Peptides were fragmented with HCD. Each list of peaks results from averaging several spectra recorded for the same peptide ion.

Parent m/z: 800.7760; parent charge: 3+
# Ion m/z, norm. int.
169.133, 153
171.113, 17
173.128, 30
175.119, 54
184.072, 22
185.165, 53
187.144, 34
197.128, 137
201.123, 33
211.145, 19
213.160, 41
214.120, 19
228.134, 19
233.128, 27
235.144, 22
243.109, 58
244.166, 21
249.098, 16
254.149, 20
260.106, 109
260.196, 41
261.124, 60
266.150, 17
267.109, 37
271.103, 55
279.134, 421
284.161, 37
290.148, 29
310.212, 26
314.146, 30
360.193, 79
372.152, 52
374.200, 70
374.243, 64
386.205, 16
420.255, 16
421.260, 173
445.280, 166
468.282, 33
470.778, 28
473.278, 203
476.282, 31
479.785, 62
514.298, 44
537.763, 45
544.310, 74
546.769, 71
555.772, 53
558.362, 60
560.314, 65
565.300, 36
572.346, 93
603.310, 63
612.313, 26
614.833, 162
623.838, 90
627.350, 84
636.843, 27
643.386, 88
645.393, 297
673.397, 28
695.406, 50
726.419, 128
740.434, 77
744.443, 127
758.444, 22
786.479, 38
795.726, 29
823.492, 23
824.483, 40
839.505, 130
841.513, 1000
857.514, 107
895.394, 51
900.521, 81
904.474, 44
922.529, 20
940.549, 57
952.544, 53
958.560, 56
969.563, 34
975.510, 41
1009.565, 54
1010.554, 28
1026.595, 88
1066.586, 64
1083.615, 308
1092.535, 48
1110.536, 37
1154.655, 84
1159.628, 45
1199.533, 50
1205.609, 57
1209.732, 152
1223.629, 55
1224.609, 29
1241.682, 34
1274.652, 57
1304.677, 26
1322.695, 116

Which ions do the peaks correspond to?
y2 (260.196) | y3 (374.243) | y4 (445.280) | y5 (558.362) | y6 (645.393) | y8 (841.513) | y8(2+) (421.260) | y9 (969.563) | y10 (1026.595) | y11 (1083.615) | y12 (1154.655) | y13 (1241.682) | b2 (197.128) | b3 (360.193) | b4 (473.278) | b5 (572.346) | b6 (643.386) | b8 (857.514) | b9 (958.560) | b11 (1159.628) | y8-NH3 (824.483) | y9-NH3 (952.544) | y9-H2O(2+) (476.282) | y10-NH3 (1009.565) | y11-NH3 (1066.586) | b7-H2O (726.419) | b8-H2O (839.505) | b9-H2O (940.549) | a2 (169.133) | internal VA (171.113) | internal SL-CO (173.128) | internal IV-CO (185.165) | internal SL (201.123) | internal IV (213.160) | internal NL (228.134) | internal PY-CO (233.128) | internal GGQ (243.109) | internal PY (261.124) | internal PVS-H2O (266.150) | internal PVS (284.161) | internal AGGQ (314.146) | internal SLAN (386.205) | internal PVSLA (468.282) | internal PYIVA (544.310) | y10-NH3+i (1010.554)

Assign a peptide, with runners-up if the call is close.
VPYIVATITSNSAGGQPVSLANLK
ID confidence: 0.99
Competing matches: n/a

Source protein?
Tryptophanase (tnaA, P0A853), residues 188 to 211.

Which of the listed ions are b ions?
b2, b3, b4, b5, b6, b8, b9 and b11.